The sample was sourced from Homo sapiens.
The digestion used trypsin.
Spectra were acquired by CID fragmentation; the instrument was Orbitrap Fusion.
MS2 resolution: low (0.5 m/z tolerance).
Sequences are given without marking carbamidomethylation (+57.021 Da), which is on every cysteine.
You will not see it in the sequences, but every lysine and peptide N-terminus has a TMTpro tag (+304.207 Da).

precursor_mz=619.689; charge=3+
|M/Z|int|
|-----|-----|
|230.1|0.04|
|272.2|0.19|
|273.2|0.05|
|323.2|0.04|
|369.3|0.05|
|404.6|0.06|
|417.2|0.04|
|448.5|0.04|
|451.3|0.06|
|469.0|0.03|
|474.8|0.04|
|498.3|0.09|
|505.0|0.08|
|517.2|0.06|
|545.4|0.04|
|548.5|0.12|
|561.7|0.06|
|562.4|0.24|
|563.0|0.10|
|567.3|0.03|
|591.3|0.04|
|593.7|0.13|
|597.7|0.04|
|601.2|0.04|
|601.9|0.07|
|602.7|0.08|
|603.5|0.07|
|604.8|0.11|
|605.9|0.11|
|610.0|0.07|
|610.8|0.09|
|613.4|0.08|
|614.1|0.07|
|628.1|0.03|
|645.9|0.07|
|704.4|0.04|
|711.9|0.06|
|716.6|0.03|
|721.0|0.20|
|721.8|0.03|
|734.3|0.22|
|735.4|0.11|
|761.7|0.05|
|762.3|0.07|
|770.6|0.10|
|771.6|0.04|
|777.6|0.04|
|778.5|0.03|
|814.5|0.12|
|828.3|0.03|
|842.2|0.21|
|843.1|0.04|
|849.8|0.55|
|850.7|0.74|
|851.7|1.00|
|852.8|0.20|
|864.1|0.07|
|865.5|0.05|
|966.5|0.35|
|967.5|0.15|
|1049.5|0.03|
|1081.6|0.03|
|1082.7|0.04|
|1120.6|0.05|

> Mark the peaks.
417.2 is y3, 734.3 is y6, 1049.5 is y9, 1120.6 is y10, 562.4 is b5 2+, 721.0 is b8 2+, 777.6 is b9 2+, 842.2 is b10 2+, 735.4 is y6 iso1

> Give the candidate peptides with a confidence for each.
KASLDTSELER - 99%